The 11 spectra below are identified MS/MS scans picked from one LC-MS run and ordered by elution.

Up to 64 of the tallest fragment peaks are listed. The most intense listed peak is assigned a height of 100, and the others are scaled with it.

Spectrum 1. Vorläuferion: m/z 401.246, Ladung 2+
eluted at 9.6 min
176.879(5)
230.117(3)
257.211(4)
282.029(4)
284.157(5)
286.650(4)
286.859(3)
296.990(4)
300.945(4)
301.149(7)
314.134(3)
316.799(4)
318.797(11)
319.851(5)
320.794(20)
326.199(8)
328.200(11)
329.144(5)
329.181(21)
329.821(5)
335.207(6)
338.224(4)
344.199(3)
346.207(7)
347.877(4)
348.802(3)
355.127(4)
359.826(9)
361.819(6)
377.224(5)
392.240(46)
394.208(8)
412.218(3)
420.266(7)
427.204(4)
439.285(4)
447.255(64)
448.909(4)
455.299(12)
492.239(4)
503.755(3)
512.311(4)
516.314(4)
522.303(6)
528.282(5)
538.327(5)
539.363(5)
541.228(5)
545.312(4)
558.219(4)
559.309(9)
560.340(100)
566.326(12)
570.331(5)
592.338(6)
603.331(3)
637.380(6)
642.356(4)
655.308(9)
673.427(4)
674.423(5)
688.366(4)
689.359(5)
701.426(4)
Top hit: QIITQAK - 90%
Calculated monoisotopic mass: 800.4756 Da
Ion assignments: 301.149 internal-TQA | 328.200 y3-H2O | 329.181 y3-NH3 | 346.207 y3 | 392.240 parent-H2O++ | 447.255 y4 | 560.340 y5 | 566.326 b5-H2O | 673.427 y6

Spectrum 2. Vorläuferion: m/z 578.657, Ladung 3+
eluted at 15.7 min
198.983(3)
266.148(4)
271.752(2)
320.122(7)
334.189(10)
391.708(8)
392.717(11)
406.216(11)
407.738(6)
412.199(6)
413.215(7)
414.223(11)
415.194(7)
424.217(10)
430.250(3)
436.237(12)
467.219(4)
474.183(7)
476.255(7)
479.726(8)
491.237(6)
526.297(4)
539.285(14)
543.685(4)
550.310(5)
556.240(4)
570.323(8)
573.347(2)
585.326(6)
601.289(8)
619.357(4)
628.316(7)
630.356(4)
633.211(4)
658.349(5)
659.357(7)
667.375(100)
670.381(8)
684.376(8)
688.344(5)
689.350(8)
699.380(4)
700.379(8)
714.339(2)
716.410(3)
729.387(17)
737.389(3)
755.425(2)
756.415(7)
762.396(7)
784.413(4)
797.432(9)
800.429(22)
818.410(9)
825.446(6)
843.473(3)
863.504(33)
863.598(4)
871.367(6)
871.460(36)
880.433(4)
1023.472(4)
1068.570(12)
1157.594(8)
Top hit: AKATAGGTAAAPVPPASAPK - 90%
Calculated monoisotopic mass: 1732.9472 Da
Ion assignments: 266.148 internal-PPA | 334.189 y7++ | 391.708 b10-H2O++ | 424.217 internal-PPASA | 436.237 b11++ | 570.323 y6 | 630.356 a8 | 658.349 b8 | 667.375 y7 | 729.387 b9 | 737.389 b18-NH3++ | 800.429 b10 | 863.504 y9 | 871.460 b11

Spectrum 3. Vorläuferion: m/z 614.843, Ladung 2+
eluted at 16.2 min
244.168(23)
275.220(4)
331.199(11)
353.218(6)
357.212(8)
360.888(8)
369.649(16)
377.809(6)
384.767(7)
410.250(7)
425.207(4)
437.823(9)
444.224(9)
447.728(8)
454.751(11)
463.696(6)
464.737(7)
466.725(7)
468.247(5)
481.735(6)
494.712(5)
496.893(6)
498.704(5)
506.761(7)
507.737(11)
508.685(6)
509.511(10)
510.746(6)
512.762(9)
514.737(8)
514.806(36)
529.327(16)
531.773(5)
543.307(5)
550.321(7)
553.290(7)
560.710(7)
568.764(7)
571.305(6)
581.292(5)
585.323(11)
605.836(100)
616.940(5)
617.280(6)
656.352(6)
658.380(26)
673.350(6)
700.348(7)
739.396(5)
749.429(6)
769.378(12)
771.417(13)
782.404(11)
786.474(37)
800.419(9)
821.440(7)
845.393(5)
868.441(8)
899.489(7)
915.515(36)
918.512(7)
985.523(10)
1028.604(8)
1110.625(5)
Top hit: EALEKEVVSPK - 99%
Calculated monoisotopic mass: 1227.6711 Da
Ion assignments: 244.168 y2 | 331.199 y3 | 357.212 internal-KEV | 425.207 b4-H2O | 514.806 y9++ | 529.327 y5 | 550.321 y10++ | 571.305 b5 | 605.836 parent-H2O++ | 658.380 y6 | 700.348 b6 | 782.404 b7-NH3 | 786.474 y7 | 915.515 y8 | 985.523 b9 | 1028.604 y9

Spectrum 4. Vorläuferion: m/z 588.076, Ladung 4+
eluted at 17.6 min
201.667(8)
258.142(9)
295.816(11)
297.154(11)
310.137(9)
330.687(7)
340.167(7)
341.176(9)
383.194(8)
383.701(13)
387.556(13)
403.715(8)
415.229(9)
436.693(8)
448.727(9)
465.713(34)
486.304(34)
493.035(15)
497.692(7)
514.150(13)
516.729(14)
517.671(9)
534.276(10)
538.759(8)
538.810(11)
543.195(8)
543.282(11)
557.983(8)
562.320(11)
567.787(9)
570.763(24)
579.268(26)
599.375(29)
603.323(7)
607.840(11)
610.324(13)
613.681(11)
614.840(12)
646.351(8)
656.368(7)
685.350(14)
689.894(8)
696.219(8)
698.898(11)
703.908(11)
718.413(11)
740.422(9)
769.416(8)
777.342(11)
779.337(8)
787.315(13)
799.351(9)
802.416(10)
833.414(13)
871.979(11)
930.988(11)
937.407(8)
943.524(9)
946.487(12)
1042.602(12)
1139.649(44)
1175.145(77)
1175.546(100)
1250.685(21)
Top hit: [Gln->pyro-Glu]-QSIAKPATSSKQPVGSGQKPLTR - 90%
Calculated monoisotopic mass: 2348.2812 Da
Ion assignments: 383.194 b4 | 486.304 y4 | 613.681 y18+++ | 656.368 y19+++ | 689.894 y13-NH3++ | 943.524 y9 | 1042.602 y10 | 1139.649 y11 | 1175.145 parent++ | 1250.685 y12-NH3

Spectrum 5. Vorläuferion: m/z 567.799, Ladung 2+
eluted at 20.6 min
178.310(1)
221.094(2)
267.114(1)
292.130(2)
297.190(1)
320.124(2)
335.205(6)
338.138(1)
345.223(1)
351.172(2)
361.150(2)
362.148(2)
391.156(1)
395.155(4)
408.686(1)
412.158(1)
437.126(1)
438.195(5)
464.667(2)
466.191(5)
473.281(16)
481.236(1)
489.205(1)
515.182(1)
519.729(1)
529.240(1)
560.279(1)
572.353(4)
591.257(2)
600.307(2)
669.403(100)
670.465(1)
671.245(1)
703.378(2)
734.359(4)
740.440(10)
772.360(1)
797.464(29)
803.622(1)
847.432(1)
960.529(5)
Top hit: SSYGAPVGAGIR - 99%
Calculated monoisotopic mass: 1133.5829 Da
Ion assignments: 292.130 internal-YGA | 320.124 b3-H2O | 335.205 y7++ | 338.138 b3 | 345.223 y3 | 395.155 b4 | 438.195 a5 | 466.191 b5 | 473.281 y5 | 572.353 y6 | 669.403 y7 | 740.440 y8 | 772.360 b9-H2O | 797.464 y9 | 960.529 y10

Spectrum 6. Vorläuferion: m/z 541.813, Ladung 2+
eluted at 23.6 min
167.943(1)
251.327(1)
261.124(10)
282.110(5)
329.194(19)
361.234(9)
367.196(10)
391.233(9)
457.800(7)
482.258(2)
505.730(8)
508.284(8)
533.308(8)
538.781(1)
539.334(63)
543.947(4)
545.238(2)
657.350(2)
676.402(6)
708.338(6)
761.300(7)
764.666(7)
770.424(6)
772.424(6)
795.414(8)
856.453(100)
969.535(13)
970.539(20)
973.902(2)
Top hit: ILSTEPLPGR - 90%
Calculated monoisotopic mass: 1081.6132 Da
Ion assignments: 329.194 y3 | 533.308 parent-NH3++ | 539.334 y5 | 856.453 y8 | 969.535 y9

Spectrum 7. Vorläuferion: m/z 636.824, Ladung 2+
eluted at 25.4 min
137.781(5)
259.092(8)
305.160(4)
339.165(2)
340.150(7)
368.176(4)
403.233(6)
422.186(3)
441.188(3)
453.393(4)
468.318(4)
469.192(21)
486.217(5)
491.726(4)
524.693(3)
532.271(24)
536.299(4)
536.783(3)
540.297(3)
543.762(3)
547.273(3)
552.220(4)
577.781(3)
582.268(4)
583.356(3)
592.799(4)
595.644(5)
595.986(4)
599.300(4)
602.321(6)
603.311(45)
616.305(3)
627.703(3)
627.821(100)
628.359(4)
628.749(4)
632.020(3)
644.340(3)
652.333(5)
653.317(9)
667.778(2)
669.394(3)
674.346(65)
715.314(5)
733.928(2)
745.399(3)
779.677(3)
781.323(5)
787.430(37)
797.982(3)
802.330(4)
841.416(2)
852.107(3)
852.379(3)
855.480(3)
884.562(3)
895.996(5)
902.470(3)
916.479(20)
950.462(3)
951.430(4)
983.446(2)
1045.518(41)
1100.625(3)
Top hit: QVEELAAEVER - 99%
Calculated monoisotopic mass: 1271.6357 Da
Ion assignments: 259.092 internal-EE | 339.165 b3-H2O | 340.150 b3-NH3 | 403.233 y3 | 469.192 b4-NH3 | 486.217 b4 | 532.271 y4 | 582.268 b5-NH3 | 599.300 b5 | 603.311 y5 | 627.821 parent-H2O++ | 652.333 b6-H2O | 653.317 b6-NH3 | 674.346 y6 | 787.430 y7 | 916.479 y8 | 1045.518 y9

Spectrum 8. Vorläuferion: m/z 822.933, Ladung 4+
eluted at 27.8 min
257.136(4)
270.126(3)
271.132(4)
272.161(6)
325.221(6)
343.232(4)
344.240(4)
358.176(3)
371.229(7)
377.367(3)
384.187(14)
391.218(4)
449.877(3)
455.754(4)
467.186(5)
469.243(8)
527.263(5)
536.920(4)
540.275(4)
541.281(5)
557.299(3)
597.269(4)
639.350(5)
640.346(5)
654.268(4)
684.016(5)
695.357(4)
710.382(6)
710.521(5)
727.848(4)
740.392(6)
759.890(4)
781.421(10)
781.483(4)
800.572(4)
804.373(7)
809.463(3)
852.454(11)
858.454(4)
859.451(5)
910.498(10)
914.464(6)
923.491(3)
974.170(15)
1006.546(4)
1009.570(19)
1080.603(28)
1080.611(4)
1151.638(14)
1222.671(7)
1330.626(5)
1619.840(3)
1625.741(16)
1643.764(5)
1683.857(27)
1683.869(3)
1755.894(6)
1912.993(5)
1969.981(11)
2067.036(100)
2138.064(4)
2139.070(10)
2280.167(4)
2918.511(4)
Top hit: LASVPSGGAVAVAAAPGSAAPAAGSAPAAAEEKKEEK - 90%
Calculated monoisotopic mass: 3287.6997 Da
Ion assignments: 272.161 b3 | 343.232 a4 | 371.229 b4 | 384.187 internal-PGSAA | 469.243 internal-PSGGAV | 740.392 b9 | 910.498 b11 | 1009.570 b12 | 1080.603 b13 | 1151.638 b14 | 1222.671 b15 | 1683.857 y17 | 1969.981 y21 | 2067.036 y22 | 2138.064 y23 | 2280.167 y25 | 2918.511 y33

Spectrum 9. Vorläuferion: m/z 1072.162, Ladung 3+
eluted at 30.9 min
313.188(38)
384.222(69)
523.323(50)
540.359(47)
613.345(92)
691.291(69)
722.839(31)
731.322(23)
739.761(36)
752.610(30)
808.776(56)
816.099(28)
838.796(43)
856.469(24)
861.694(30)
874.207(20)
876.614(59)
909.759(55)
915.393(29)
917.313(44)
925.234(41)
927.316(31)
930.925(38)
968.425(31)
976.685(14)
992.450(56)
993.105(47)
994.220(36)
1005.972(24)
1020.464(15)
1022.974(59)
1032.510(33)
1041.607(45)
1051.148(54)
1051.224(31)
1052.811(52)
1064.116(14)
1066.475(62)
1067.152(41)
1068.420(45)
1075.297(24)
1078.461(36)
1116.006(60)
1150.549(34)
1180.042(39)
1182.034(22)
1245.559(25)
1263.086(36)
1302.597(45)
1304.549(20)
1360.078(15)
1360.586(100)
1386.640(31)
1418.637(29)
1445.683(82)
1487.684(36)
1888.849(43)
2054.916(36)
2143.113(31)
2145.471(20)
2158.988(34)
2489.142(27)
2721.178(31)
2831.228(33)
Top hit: LQAALDDEEAGGRPAM[Oxidation]EPGNGSLDLGGDSAER - 90%
Calculated monoisotopic mass: 3213.4480 Da
Ion assignments: 313.188 b3 | 384.222 b4 | 691.291 y7 | 722.839 y15++ | 968.425 b9-NH3 | 1022.974 y20++ | 1032.510 y10 | 1066.475 parent-NH3+++ | 1180.042 y24++ | 1888.849 y19 | 2158.988 y22 | 2831.228 y28

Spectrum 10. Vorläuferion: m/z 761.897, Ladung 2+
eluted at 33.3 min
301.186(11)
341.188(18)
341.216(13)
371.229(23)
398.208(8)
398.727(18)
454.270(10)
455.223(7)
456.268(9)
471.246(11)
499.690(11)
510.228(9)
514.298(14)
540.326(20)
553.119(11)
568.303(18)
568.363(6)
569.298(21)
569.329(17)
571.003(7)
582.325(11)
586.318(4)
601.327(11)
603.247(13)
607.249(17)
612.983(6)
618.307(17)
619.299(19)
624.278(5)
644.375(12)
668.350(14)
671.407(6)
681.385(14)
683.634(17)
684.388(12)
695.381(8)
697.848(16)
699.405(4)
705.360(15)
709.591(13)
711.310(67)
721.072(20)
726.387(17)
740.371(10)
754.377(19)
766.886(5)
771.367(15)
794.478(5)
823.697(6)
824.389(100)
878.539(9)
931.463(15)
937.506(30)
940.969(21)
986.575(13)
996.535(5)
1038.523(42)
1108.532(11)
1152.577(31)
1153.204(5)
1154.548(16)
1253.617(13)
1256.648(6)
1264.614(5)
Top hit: LGVTNTIISNYDGR - 99%
Calculated monoisotopic mass: 1521.7787 Da
Ion assignments: 371.229 b4 | 510.228 y4 | 568.303 b6-H2O | 569.298 b6-NH3 | 586.318 b6 | 607.249 y5-NH3 | 618.307 y11-H2O++ | 624.278 y5 | 671.407 a7 | 681.385 b7-H2O | 699.405 b7 | 705.360 y13++ | 711.310 y6 | 794.478 b8-H2O | 824.389 y7 | 996.535 b10-NH3 | 1038.523 y9 | 1152.577 y10 | 1253.617 y11

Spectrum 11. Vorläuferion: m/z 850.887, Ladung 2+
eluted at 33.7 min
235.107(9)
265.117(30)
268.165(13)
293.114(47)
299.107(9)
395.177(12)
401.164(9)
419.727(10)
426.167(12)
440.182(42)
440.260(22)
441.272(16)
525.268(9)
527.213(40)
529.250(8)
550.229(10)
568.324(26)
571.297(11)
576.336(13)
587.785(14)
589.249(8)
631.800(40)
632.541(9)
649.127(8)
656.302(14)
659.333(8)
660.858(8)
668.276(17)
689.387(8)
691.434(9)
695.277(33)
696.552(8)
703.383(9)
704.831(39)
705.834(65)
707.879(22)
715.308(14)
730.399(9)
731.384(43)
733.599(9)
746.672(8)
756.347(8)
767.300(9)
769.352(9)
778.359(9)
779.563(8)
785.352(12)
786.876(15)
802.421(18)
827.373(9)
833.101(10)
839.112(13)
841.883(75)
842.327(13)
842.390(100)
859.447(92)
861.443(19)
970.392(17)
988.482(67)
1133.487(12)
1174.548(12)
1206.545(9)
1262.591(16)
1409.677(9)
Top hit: EYFSWEGAYQHVGK - 95%
Calculated monoisotopic mass: 1699.7631 Da
Ion assignments: 235.107 internal-FS | 265.117 a2 | 293.114 b2 | 440.182 b3 | 440.260 y4 | 527.213 b4 | 550.229 internal-FSWE | 568.324 y5 | 587.785 y10++ | 695.277 b5-H2O | 704.831 y12++ | 731.384 y6 | 802.421 y7 | 841.883 parent-H2O++ | 842.327 b6 | 842.390 parent-H2O++ M+1 | 859.447 y8 | 970.392 b8 | 988.482 y9 | 1174.548 y10

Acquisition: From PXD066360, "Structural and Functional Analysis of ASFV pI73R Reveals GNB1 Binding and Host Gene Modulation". The sample was prepared from Sus scrofa domesticus. Experimental condition: strain: WSL (wild boar lung cell line); material: cells; genotype: overexpression of ASFV pI73R-GFP. Cleaved with trypsin. What were the spectra measured on? timsTOF Pro.